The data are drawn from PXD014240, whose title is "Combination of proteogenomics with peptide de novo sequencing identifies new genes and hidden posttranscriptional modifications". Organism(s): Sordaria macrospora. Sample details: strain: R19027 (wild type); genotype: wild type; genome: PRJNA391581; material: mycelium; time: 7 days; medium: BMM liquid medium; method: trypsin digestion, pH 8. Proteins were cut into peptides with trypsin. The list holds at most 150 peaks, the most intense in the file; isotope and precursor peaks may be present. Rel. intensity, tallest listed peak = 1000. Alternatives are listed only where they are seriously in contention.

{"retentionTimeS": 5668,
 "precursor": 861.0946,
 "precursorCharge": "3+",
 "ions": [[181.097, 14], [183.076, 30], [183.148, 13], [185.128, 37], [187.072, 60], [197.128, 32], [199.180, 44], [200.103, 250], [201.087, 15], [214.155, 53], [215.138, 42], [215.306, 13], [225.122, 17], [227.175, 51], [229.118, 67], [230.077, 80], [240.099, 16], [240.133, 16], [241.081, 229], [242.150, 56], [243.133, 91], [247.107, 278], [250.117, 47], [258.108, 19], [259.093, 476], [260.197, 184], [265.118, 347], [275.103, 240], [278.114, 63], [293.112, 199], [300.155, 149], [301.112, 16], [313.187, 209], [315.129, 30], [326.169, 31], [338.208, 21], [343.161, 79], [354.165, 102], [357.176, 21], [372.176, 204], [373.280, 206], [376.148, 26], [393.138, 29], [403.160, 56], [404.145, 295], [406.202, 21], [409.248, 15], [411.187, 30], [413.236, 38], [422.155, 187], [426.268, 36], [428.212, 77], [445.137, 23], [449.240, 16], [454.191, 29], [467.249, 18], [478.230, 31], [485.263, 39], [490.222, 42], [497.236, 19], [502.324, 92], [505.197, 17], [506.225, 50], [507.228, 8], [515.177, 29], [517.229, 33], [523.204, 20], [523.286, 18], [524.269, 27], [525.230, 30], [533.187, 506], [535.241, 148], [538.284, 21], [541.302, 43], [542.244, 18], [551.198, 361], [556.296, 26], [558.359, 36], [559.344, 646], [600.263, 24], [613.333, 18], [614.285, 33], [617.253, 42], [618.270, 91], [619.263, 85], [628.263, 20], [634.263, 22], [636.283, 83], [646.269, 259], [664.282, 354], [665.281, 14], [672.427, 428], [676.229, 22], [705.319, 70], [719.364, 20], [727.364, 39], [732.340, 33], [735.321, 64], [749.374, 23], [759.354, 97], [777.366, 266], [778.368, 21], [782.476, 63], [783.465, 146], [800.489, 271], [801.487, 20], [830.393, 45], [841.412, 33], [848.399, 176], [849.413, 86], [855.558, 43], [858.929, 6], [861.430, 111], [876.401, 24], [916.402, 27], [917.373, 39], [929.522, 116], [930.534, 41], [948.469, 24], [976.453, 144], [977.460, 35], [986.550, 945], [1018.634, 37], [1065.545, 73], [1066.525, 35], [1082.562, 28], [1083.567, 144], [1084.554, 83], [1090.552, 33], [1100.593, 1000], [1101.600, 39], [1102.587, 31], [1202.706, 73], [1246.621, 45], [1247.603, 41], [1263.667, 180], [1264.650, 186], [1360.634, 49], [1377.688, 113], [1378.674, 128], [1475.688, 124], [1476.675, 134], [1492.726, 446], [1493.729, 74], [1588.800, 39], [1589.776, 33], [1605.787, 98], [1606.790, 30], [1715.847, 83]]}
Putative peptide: EYEEILAQIDNYNGEQLGELIK, probability 0.99
PTMs: none; Calculated monoisotopic mass: 2580.2595 Da; Matched intensity: 79%; Bond coverage: 19 of 21; Protein: glycine--tRNA ligase (SMACR_08842, A0A8S8ZGD1); Residues: 230-251; Observed mass: 2580.262 Da; Residues the ladder does not order: E1-Y2, I21-K22
Peak annotations: internal LA = 185.128, internal GE = 187.072, internal IL-CO = 199.180, internal AQ = 200.103, internal QI-CO = 214.155, internal EI-CO = 215.138, internal EI-H2O = 225.122, internal IL = 227.175, internal ID = 229.118, internal DN = 230.077, internal EQ-H2O = 240.099, internal EE-H2O = 241.081, internal QI = 242.150, internal EI = 243.133, internal NY-CO = 250.117, internal EQ = 258.108, internal EE = 259.093, y2+ = 260.197, a2+ = 265.118, b2-H2O+ = 275.103, internal NY = 278.114, b2+ = 293.112, internal LGE = 300.155, internal NGE = 301.112, internal LAQ = 313.187, internal GEQ = 315.129, internal IDN = 343.161, internal EEI-H2O = 354.165, internal QID = 357.176, internal EEI = 372.176, y3+ = 373.280, internal DNY = 393.138, b3-H2O+ = 404.145, internal LGEL = 413.236, b3+ = 422.155, internal ILAQ = 426.268, internal AQID = 428.212, y9-NH3++ = 485.263, y4+ = 502.324, internal IDNY = 506.225, internal IDNY isotope = 507.228, a4+ = 523.204, b4-H2O+ = 533.187, internal YEEI = 535.241, b4+ = 551.198, y5+ = 559.344, a5+ = 636.283, b5-H2O+ = 646.269, b5+ = 664.282, b5+ isotope = 665.281, y6+ = 672.427, a6+ = 749.374, b6-H2O+ = 759.354, b6+ = 777.366, b6+ isotope = 778.368, y7-H2O+ = 782.476, y7-NH3+ = 783.465, y7+ = 800.489, y7+ isotope = 801.487, b7-H2O+ = 830.393, b7+ = 848.399, y15-NH3++ = 858.929, y8+ = 929.522, a8+ = 948.469, b8+ = 976.453, b8+ isotope = 977.460, y9+ = 986.550, y10-NH3+ = 1083.567, y10+ = 1100.593, y10+ isotope = 1101.600, y11-NH3+ = 1246.621, y11+ = 1263.667, y12+ = 1377.688, y13-NH3+ = 1475.688, y13+ = 1492.726, y13+ isotope = 1493.729, y15-H2O+ = 1715.847